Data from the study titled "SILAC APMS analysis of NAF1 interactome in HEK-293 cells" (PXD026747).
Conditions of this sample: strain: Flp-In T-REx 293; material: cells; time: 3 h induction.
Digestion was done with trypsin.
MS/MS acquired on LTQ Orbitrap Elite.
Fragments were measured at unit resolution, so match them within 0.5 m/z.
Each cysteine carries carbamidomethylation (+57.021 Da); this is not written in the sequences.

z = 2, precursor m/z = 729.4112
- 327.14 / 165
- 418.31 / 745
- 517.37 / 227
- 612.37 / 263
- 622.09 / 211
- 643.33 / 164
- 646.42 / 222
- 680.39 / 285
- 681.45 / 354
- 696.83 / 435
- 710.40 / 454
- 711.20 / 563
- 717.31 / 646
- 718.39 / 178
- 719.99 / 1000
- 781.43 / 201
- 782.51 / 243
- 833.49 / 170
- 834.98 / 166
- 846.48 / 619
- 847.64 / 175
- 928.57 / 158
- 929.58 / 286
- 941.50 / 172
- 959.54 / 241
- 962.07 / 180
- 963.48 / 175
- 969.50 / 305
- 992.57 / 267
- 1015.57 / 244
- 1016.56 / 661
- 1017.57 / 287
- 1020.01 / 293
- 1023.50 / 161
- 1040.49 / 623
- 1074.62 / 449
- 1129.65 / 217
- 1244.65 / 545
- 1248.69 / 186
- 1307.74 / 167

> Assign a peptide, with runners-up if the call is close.
NVGLDIEAEVPAVK(+4.03) (99%)

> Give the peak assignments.
y4 = 418.31, y5 = 517.37, b6 = 612.37, y6 = 646.42, y7 = 717.31, y7 M+1 = 718.39, precursor-H2O++ = 719.99, y8 = 846.48, y8 M+1 = 847.64, b9 = 941.50, y9 = 959.54, b10-NH3 = 1023.50, b10 = 1040.49, y10 = 1074.62, y12 = 1244.65, b13 = 1307.74

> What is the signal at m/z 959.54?
m/z 959.54 is assigned as y9, that is, the last 9 residues (IEAEVPAVK), charge 1+.

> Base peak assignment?
Ion precursor-H2O++ is the peak at m/z 719.99: the whole peptide after loss of water.